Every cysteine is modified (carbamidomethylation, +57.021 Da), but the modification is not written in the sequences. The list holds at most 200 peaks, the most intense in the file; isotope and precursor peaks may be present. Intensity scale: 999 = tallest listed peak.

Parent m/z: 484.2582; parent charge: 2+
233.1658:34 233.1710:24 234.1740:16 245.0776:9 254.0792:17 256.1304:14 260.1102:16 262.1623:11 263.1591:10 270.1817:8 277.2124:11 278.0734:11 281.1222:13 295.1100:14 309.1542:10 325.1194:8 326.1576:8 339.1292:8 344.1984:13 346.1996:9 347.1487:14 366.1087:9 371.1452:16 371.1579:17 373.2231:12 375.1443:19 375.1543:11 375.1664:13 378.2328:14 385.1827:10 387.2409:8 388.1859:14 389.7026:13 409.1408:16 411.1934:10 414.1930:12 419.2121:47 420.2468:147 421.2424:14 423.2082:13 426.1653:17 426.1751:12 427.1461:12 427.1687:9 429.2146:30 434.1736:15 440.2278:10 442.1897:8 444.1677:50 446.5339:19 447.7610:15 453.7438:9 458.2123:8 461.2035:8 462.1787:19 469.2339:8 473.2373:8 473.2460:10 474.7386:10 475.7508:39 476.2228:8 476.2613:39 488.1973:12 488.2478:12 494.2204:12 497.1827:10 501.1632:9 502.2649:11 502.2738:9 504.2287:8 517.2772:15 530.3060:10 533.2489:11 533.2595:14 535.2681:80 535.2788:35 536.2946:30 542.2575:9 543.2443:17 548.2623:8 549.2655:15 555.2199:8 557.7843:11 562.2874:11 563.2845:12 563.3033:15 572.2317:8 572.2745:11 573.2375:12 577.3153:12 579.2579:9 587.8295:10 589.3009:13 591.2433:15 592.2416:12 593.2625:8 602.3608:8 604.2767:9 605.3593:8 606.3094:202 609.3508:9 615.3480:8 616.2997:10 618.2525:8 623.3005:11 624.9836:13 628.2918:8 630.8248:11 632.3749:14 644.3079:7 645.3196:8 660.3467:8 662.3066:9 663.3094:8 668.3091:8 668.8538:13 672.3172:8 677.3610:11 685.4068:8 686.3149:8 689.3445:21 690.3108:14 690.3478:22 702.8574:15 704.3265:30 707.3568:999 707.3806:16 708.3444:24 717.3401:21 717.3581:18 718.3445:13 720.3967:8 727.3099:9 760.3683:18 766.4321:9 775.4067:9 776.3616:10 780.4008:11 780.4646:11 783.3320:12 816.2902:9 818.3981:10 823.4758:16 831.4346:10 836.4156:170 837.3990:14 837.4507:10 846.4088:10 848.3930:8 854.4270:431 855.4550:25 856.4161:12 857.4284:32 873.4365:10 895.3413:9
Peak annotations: 233.1658 (a2); 344.1984 (b3-H2O); 420.2468 (y4); 475.7508 (precursor-NH3²⁺); 535.2681 (y5); 606.3094 (y6); 689.3445 (y7-H2O); 704.3265 (b7-H2O); 707.3568 (y7); 836.4156 (y8-H2O); 837.3990 (y8-NH3); 854.4270 (y8)
Candidate: IFTADSSVK
Certainty: very strong, 99%
Modified residues: none; Molecular formula: C43H70N10O15; Calculated mass: 966.5022 Da; Explained intensity: 54%; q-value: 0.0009; Source protein: T9SS C-terminal target domain-containing protein (D1632_00030, A0A3M7LGI3); Precursor neutral mass: 966.502 Da; Order not shown by the fragments: S6-K9

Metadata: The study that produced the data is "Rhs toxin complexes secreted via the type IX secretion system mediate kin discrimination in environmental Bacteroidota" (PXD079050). The sample analysed here came from Chryseobacterium nematophagum. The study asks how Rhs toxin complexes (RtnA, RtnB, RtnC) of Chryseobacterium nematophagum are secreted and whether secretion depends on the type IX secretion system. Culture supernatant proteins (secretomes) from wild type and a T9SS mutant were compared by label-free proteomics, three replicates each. Digestion was done with trypsin. MS used: timsTOF HT.